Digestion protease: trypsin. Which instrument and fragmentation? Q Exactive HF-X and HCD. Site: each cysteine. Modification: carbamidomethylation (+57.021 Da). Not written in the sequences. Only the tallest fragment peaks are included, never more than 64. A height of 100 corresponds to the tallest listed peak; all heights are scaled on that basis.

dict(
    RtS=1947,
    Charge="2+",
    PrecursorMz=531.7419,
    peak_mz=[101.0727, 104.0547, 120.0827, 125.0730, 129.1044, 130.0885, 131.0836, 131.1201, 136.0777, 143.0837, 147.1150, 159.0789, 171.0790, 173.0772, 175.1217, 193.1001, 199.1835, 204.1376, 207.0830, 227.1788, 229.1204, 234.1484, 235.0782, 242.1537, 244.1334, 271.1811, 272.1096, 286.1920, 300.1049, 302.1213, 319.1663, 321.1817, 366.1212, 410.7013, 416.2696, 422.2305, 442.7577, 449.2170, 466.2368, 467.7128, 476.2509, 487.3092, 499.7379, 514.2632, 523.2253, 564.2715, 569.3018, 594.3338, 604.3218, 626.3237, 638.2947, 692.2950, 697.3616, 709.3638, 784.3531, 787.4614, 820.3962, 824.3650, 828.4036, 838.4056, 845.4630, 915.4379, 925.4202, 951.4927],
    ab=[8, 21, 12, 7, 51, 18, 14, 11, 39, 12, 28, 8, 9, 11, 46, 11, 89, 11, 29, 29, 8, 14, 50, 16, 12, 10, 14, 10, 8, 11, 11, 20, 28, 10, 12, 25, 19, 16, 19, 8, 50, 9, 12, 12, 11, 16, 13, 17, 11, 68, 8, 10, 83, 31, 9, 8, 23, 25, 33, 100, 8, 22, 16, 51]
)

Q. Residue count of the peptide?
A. Its length is 10 residues.

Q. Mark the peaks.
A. 147.1150 y1; 234.1484 y2; 321.1817 y3; 422.2305 y4; 569.3018 y5; 626.3237 y6; 697.3616 y7; 828.4036 y8; 915.4379 y9; 235.0782 b2; 366.1212 b3; 129.1044 y1-H2O; 130.0885 y1-NH3; 449.2170 y9-H2O²⁺; 171.0790 b2-CH4SO; 302.1213 b3-CH4SO; 207.0830 a2; 499.7379 parent-CH4SO²⁺; 523.2253 parent-NH3²⁺; 104.0547 imm(M); 120.0827 imm(F)

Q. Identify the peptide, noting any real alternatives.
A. M[+15.9949]SMAGFTSSK
Assignment confidence: very strong

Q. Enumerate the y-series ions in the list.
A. y1, y2, y3, y4, y5, y6, y7, y8 and y9.